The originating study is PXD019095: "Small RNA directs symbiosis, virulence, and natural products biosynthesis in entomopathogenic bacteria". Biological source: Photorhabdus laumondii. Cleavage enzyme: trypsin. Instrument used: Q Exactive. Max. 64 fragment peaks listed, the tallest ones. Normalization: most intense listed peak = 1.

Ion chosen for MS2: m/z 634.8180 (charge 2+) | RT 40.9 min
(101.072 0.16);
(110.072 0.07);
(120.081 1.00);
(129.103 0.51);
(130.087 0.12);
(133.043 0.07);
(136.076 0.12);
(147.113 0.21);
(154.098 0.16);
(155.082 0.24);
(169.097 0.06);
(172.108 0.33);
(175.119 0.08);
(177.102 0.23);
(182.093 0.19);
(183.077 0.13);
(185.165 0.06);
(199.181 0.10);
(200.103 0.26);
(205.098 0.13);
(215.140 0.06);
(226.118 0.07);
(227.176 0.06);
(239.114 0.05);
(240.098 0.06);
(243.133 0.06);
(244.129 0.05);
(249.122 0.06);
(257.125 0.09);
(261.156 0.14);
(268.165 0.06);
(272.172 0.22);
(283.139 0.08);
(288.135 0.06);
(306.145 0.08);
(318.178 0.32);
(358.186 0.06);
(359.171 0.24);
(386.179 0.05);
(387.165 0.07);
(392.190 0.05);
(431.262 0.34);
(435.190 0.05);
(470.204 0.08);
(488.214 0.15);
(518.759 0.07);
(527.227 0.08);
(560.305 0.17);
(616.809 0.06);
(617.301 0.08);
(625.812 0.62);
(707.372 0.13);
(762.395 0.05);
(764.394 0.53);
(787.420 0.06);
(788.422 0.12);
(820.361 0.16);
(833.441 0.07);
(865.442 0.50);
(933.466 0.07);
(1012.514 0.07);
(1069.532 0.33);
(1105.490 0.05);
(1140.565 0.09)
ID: QAGFTGFELGNK (99%)
Molecular formula: C57H85N15O18
Error: +1.4 ppm
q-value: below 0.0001
Peaks accounted for:
101.072: a1+
120.081: immonium F
129.103: y1-H2O+
130.087: y1-NH3+
147.113: y1+
172.108: a2+
177.102: int(GF-CO)
182.093: b2-H2O+
183.077: b2-NH3+
200.103: b2+
205.098: int(GF)
215.140: int(EL-CO)
239.114: b3-H2O+
240.098: b3-NH3+
243.133: int(EL)
244.129: y2-NH3+
249.122: int(FT)
257.125: b3+
261.156: y2+
288.135: int(GFT-H2O)
306.145: int(GFT)
318.178: y3+
386.179: b4-H2O+
387.165: b4-NH3+
431.262: y4+
435.190: int(TGFE)
488.214: b5-NH3+
560.305: y5+
625.812: prec-H2O++
707.372: y6+
764.394: y7+
820.361: b8-H2O+
865.442: y8+
1012.514: y9+
1069.532: y10+
1105.490: b11-NH3+
1140.565: y11+